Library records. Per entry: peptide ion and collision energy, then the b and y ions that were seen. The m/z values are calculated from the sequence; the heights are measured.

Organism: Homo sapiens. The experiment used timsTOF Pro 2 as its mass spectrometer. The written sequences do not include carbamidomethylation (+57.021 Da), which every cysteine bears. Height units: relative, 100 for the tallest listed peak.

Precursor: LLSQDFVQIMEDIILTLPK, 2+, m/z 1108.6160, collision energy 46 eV
458.297|100 (y(4))
571.381|71 (y(5))
357.250|62 (y(3))
227.175|47 (b(2))
704.361|43 (b(6))
803.430|30 (b(7))
1044.572|30 (b(9))
1172.660|30 (y(10))
244.166|29 (y(2))
684.465|28 (y(6))
1041.619|26 (y(9))
442.266|24 (b(4))
931.488|24 (b(8))
314.207|22 (b(3))
797.549|21 (y(7))
912.576|17 (y(8))
557.293|16 (b(5))
1285.744|15 (y(11))

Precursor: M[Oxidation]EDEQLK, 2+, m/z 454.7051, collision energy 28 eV
761.368|100 (y(6))
632.325|93 (y(5))
260.197|75 (y(2))
277.085|72 (b(2))
392.112|67 (b(3))
388.255|55 (y(3))
517.298|55 (y(4))
521.155|52 (b(4))
649.213|14 (b(5))

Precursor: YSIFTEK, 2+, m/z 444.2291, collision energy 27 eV
724.388|100 (y(6))
637.356|96 (y(5))
524.271|78 (y(4))
377.203|67 (y(3))
276.155|33 (y(2))
364.187|18 (b(3))
251.103|9 (b(2))

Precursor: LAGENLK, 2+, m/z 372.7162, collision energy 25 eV
631.341|100 (y(6))
503.282|87 (y(4))
374.240|71 (y(3))
260.197|49 (y(2))
242.150|41 (b(3))
485.235|36 (b(5))

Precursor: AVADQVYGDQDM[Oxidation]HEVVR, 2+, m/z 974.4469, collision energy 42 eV
485.235|100 (b(5))
274.187|93 (y(2))
584.304|84 (b(6))
1029.478|84 (y(8))
747.367|80 (b(7))
1201.527|40 (y(10))
786.393|18 (y(6))

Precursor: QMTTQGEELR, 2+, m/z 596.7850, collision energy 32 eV
731.368|100 (y(6))
288.203|81 (y(2))
603.310|67 (y(5))
417.246|65 (y(3))
590.260|62 (b(5))
933.464|53 (y(8))
832.416|50 (y(7))
546.288|36 (y(4))

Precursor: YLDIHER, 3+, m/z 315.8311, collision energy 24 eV
221.114|100 (y(3)²⁺)
441.220|96 (y(3))
391.711|89 (y(6)²⁺)
669.331|75 (y(5))
554.305|64 (y(4))
304.162|19 (y(2))

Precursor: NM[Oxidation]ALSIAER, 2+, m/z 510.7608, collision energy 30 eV
333.123|100 (b(3))
575.315|57 (y(5))
688.399|57 (y(6))
759.436|51 (y(7))
488.283|43 (y(4))
717.360|23 (b(7))

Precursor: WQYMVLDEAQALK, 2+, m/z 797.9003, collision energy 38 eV
887.483|100 (y(8))
315.145|95 (b(2))
774.399|76 (y(7))
530.330|37 (y(5))
986.552|35 (y(9))
331.234|34 (y(3))
1117.592|25 (y(10))
609.249|22 (b(4))
1280.656|21 (y(11))
821.401|20 (b(6))
708.317|18 (b(5))
936.428|16 (b(7))
459.293|16 (y(4))
478.208|16 (b(3))
659.372|16 (y(6))

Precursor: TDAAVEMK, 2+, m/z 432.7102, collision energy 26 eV
648.339|100 (y(6))
506.264|53 (y(4))
763.365|53 (y(7))
407.196|49 (y(3))
217.082|43 (b(2))
577.301|43 (y(5))
278.153|38 (y(2))
458.225|36 (b(5))
288.119|32 (b(3))

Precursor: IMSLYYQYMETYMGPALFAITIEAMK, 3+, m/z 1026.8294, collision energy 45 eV
332.164|100 (b(3))
681.378|91 (y(13)²⁺)
652.868|73 (y(12)²⁺)
746.899|64 (y(14)²⁺)
278.153|61 (y(2))
771.375|30 (b(6))
876.486|30 (y(8))
692.365|27 (y(6))
805.449|27 (y(7))
1023.554|26 (y(9))
349.190|17 (y(3))
608.311|17 (b(5))
1193.537|13 (b(9))